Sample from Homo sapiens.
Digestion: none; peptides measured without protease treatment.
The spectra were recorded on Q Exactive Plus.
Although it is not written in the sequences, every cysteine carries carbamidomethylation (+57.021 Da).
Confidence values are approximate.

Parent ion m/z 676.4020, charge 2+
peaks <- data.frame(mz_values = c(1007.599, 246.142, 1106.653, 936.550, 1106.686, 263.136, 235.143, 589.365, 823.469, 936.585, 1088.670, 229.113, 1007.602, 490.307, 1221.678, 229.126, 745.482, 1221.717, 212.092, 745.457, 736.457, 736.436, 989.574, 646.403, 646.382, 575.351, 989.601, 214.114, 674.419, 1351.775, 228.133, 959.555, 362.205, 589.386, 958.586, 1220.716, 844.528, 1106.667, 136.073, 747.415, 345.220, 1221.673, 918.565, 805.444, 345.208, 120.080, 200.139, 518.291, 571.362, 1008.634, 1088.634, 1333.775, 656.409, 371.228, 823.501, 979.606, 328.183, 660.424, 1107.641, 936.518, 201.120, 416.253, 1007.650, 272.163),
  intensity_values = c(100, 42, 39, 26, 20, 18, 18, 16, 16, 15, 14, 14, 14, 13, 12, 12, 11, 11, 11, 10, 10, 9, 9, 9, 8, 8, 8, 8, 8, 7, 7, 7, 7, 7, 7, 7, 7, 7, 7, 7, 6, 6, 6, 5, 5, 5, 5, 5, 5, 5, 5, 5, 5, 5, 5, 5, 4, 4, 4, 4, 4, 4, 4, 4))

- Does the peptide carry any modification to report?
  None.

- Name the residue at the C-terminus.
  Leucine or isoleucine, L/I.

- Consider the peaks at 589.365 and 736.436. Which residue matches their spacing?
  Measured gap 147.071 versus residue mass 147.068: a match to phenylalanine (F).

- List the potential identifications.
  YVVKVFSLAVNL
Posterior probability: 99%
Not ruled out: none found

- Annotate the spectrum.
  {"120.08": "Imm-F", "228.13": "y2-H2O", "235.14": "a2", "246.14": "y2", "263.14": "b2", "328.18": "y3-NH3", "345.21": "y3", "362.21": "b3", "371.23": "int(SLAV)", "416.25": "y4", "490.31": "b4", "571.36": "b5-H2O", "589.37": "b5", "736.44": "b6", "823.47": "b7", "936.55": "b8", "989.57": "b9-H2O", "1007.60": "b9", "1088.63": "b10-H2O", "1106.67": "b10", "1220.72": "b11"}

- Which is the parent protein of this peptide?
  Complement C3 (C3, P01024), residues 1081 to 1092.

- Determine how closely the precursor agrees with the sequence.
  Compared with the calculated m/z (676.4028), the error amounts to -1.2 ppm.